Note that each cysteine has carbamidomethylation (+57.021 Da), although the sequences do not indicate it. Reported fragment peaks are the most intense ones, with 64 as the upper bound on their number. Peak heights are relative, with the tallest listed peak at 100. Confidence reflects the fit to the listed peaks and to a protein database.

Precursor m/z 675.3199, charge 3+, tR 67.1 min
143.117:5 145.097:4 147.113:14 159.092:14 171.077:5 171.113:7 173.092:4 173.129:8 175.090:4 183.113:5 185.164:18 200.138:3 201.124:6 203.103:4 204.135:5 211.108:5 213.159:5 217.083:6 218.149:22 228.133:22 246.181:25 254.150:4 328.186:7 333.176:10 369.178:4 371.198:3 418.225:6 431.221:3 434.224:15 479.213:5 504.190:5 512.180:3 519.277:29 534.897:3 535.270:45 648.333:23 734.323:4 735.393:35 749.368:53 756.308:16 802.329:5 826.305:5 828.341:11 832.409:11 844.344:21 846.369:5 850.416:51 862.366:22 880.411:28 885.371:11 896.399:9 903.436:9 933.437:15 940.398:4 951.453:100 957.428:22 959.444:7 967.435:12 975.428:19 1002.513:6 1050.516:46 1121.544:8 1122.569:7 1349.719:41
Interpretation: LNADDSWTAVTDSITTDAK, probability 99%
Chemical formula: C85H134N22O35
Calculated monoisotopic mass: 2022.9382 Da
Precursor error: -0.2 ppm
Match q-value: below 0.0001
Neutral mass: 2022.938 Da
Order taken from the database: L1-N2, A3-W7, T8-A9, S13-I14
Fragment assignments:
* 143.117 = internal-AV-CO
* 145.097 = internal-TA-CO
* 147.113 = y1
* 159.092 = immonium W
* 171.113 = internal-AV
* 173.092 = internal-TA
* 200.138 = a2
* 201.124 = y2-NH3
* 203.103 = internal-TT
* 211.108 = b2-NH3
* 217.083 = internal-TD
* 218.149 = y2
* 228.133 = b2
* 333.176 = y3
* 434.224 = y4
* 535.270 = y5
* 735.393 = y7
* 802.329 = b7
* 832.409 = y8-H2O
* 850.416 = y8
* 885.371 = b8-H2O
* 933.437 = y9-H2O
* 951.453 = y9
* 1050.516 = y10
Probable co-eluting peptide: VLDM(ox)QDGSIVAMTETGDVK (3+, m/z 675.66): b2 213.159, y2 246.181, b3 328.186, y4 418.225, y5 519.277, y7 749.368, y8 880.411

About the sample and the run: This one is from Sordaria macrospora. Recorded for this sample: strain: R19027 (wild type); genotype: wild type; genome: PRJNA391581; material: mycelium; time: 7 days; medium: BMM liquid medium; method: trypsin digestion, pH 8. The enzyme used for digestion was trypsin.